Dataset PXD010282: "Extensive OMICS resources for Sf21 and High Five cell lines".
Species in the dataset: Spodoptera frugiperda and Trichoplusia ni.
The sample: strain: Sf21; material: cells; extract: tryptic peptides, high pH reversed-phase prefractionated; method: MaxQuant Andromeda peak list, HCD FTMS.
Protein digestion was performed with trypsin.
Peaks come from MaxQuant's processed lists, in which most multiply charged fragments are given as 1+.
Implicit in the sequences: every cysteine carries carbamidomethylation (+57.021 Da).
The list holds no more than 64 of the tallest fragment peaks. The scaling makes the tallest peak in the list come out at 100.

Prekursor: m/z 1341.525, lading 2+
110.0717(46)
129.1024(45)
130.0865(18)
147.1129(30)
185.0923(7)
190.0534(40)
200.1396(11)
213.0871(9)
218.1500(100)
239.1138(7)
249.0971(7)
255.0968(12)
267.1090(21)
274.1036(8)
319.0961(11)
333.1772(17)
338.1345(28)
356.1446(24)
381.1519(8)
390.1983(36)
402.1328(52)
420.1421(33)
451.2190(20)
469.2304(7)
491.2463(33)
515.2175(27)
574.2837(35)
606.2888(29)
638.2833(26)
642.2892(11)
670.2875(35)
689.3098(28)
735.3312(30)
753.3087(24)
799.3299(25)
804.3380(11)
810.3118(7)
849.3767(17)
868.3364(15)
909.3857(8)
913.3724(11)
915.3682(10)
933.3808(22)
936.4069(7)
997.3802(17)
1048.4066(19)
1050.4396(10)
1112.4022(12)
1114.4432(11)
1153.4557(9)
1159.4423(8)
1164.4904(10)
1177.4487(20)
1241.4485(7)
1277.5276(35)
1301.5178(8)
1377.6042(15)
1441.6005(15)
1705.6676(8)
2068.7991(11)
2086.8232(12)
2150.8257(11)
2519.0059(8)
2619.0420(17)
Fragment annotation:
y1: 147.1129
y2: 218.1500
y3: 333.1772
y4: 390.1983
y5: 491.2463
y6: 638.2833
y7: 753.3087
y8: 868.3364
y9: 997.3802
y10: 1112.4022
y11: 1241.4485
b1: 190.0534
b2: 319.0961
b3: 420.1421
b5: 670.2875
b6: 799.3299
b7: 913.3724
b9: 1114.4432
b12: 1441.6005
y1-18: 129.1024
y1-17: 130.0865
y2-18: 200.1396
y6-64: 574.2837
y7-64: 689.3098
y8-64: 804.3380
y9-64: 933.3808
y10-64: 1048.4066
y11-64: 1177.4487
b2-64: 255.0968
b3-64: 356.1446
b3-18: 402.1328
b4-64: 469.2304
b4-18: 515.2175
b5-64: 606.2888
b6-64: 735.3312
b7-64: 849.3767
b8-64: 936.4069
b10-64: 1164.4904
b12-64: 1377.6042
a5: 642.2892
int(HE-28): 239.1138
int(HE-18): 249.0971
int(HE): 267.1090
int(TGD): 274.1036
int(HEN): 381.1519
imm H: 110.0717
Rank 1: (+42.01)-M(+15.99)ETIHENSNNNVEDEDDM(+15.99)TGDAK
ID confidence: firm
Chemical formula: C103H160N30O50S2
Monoisotopic mass: 2681.0341 Da
Source protein: Ras-related protein Rab-3 (LOC118281857, A0A9R0DKN3)
Species: Spodoptera frugiperda
Order taken from the database: I4-H5, S8-N9, N10-V12